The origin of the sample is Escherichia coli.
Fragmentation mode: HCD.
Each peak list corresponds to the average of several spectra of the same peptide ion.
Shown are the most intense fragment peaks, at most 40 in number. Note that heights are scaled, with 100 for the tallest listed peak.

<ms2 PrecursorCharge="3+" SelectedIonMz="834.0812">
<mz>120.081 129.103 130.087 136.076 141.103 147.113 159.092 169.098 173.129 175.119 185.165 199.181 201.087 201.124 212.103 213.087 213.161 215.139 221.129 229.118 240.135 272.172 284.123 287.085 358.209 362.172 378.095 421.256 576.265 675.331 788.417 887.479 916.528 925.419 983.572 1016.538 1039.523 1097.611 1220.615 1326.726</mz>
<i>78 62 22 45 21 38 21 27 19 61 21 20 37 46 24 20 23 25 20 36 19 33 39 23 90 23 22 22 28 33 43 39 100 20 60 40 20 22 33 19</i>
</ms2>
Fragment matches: 175.12 y1 +R, 421.26 y3 +VF, 916.53 y8, 120.08 immonium F
Possible peptides:
  N[Deamidated]C[Carbamidomethyl]GKPLHSAFNDEIPAIVDVFR 40%
  NC[Carbamidomethyl]GKPLHSAFN[Deamidated]DEIPAIVDVFR 20%